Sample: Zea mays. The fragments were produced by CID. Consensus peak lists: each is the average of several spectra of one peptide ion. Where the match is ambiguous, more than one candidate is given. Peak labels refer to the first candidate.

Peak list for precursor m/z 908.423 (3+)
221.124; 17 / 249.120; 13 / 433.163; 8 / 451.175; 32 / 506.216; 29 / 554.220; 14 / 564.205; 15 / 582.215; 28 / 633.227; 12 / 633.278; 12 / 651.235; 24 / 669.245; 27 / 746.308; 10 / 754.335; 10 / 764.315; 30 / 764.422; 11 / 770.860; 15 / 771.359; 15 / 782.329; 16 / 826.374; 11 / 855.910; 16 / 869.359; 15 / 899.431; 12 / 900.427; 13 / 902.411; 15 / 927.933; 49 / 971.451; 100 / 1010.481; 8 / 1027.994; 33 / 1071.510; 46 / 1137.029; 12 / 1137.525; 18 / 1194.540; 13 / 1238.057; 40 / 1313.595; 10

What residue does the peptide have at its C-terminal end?
K = lysine.

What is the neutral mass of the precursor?
That works out to 2722.247 Da: (m/z − 1.00728) × 3.

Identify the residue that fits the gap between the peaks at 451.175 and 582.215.
Gap of 131.040 observed, consistent with residue mass 131.040 for methionine (M).

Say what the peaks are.
764.42,y7
1010.48,y9 +MD
1313.60,y12 +STD
770.86,y15(2+) +GGL
855.91,y17(2+) +GL
899.43,y18(2+) +S
927.93,y19(2+) +G
971.45,y20(2+) +S
1027.99,y21(2+) +I
1071.51,y22(2+) +S
1137.03,y23(2+) +M
1194.54,y24(2+) +D
1238.06,y25(2+) +S
249.12,b2 +TF
451.18,b4 +SD
582.22,b5 +M
669.25,b6 +S
782.33,b7 +I
869.36,b8 +S
433.16,b4-H2O
564.21,b5-H2O
651.24,b6-H2O
764.32,b7-H2O
221.12,a2
554.22,a5
754.34,a7
902.41,prec-H2O(3+)
771.36,y15(2+)+i
1137.53,y23(2+)+i

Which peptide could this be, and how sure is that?
TFSDMSISGSGLGGLSTDMDSFASKPK
ID confidence: 99%
Competing matches: none found

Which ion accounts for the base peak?
The identity of the m/z 971.451 peak is y20(2+): the last 20 residues (SGSGLGGLSTDMDSFASKPK), charge 2+.

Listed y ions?
y7, y9, y12, y15, y17, y18, y19, y20, y21, y22, y23, y24 and y25.

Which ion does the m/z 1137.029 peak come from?
For m/z 1137.029, the assignment is y23(2+): the last 23 residues (MSISGSGLGGLSTDMDSFASKPK), charge 2+.